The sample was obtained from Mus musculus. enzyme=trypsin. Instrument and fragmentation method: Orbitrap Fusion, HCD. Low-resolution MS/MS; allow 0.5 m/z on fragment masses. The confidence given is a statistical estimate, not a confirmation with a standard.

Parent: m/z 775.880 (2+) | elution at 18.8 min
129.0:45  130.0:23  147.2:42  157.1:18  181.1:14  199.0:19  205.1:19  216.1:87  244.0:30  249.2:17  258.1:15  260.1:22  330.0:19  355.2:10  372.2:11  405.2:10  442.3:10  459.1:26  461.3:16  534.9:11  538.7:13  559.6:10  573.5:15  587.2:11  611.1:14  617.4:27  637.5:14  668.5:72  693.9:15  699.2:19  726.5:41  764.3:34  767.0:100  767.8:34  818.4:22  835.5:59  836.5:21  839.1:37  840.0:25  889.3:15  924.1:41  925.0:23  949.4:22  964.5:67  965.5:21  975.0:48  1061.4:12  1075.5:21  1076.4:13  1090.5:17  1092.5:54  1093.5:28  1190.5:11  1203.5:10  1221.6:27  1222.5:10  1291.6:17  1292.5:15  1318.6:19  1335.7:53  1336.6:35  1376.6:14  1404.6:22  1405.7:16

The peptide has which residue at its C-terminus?
Lysine [K].

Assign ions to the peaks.
mz,ion
129.0,y1-H2O
147.2,y1
199.0,b2-NH3
216.1,b2
260.1,y2
330.0,b3
442.3,b4-NH3
459.1,b4
461.3,y4
587.2,b5
617.4,y5
668.5,y11++
699.2,b6-NH3
764.3,y6
767.0,prec-H2O++
818.4,y7-NH3
835.5,y7
836.5,y7 iso1
964.5,y8
965.5,y8 iso1
1075.5,y9-NH3
1076.4,y9-NH3 iso1
1090.5,b9
1092.5,y9
1093.5,y9 iso1
1221.6,y10
1222.5,y10 iso1
1291.6,b11
1292.5,b11 iso1
1335.7,y11
1336.6,y11 iso1
1376.6,a12
1404.6,b12
1405.7,b12 iso1

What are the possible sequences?
#1 SQNEQEAFRSNLK - 99%

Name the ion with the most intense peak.
Ion: prec-H2O++. m/z: 767.0. Corresponds to the whole peptide after loss of water.

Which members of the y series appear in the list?
y1, y2, y4, y5, y6, y7, y8, y9, y10 and y11.

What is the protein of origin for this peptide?
Homer protein homolog 1 (Homer1, Q9Z2Y3), residues 327 to 339.